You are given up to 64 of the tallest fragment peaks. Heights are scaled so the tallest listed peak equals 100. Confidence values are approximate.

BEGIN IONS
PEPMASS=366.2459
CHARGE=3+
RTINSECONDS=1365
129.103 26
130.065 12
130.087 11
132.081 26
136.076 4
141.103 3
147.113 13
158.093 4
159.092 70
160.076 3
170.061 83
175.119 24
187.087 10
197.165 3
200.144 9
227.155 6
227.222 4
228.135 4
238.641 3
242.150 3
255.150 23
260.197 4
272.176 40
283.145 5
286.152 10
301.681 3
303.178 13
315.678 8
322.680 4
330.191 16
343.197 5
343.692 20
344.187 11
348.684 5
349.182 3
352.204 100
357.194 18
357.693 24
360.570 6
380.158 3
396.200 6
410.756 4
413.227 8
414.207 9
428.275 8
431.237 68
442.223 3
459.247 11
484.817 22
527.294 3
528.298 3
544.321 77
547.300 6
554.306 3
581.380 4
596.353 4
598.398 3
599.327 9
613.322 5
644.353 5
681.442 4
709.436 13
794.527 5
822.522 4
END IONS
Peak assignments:
mz,ion
147.113,y1
260.197,y2
598.398,y5
428.275,y7++
484.817,y8++
129.103,y1-H2O
130.087,y1-NH3
410.756,b7-NH3++
360.570,precursor-NH3+++
Sequence: KLTRPLQLK
ID confidence: 0.90
Molecular formula: C50H93N15O12
Calculated monoisotopic mass: 1095.7128 Da
Precursor error: +2.8 ppm
Backbone bonds with an ion: 5 of 8
From protein: Copine-3 (cpne1, A0A8M2BH47)
Residues: 115-123
Residues whose order the peaks leave open: T3-R4, P5-Q7

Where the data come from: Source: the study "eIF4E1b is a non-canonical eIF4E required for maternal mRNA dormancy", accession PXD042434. Species: Danio rerio. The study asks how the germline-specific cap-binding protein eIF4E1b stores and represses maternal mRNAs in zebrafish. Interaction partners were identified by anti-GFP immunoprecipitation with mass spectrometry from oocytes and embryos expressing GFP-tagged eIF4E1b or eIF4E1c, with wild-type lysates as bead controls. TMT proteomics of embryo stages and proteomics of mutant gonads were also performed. Protease used: trypsin. Which fragmentation method? HCD.